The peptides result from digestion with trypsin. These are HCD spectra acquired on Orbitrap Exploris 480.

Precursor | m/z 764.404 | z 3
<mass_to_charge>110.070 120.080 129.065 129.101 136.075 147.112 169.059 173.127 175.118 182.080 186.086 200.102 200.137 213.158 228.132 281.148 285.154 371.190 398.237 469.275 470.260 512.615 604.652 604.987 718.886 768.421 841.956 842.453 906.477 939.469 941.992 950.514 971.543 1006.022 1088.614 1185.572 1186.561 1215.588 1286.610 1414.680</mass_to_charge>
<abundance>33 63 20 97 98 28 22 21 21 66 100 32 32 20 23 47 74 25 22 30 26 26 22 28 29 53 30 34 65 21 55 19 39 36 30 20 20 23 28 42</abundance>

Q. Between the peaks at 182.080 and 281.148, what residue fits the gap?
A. A residue mass of 99.068, that of valine (V), matches the observed gap of 99.068.

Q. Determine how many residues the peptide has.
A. It contains 21 residues.

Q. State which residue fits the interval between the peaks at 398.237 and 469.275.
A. A gap of 71.038 fits alanine (A), residue mass 71.037.

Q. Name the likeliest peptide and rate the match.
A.
  GQVLAKPGTVHPHNVFEAQVY (firm, 99%)

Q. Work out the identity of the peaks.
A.
186.086,b(2)
136.075,immonium Y
285.154,b(3)
182.080,y(1)
906.477,b(17)^2
120.080,immonium F
941.992,b(18)^2
768.421,b(15)^2
281.148,y(2)
1006.022,b(19)^2
842.453,b(16)^2 M+1
110.070,immonium H
200.102,int(AQ)
200.137,int(AK)
1088.614,b(11)
841.956,b(16)^2
469.275,b(5)
718.886,b(14)^2
228.132,int(QV)
398.237,b(4)
169.059,b(2)-NH3
1185.572,y(10)-H2O
213.158,int(VL)

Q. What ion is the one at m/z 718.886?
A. What appears at m/z 718.886 is b(14)^2, namely the first 14 residues (GQVLAKPGTVHPHN), charge 2+.

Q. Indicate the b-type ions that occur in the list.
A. b2, b3, b4, b5, b11, b14, b15, b16, b17, b18 and b19.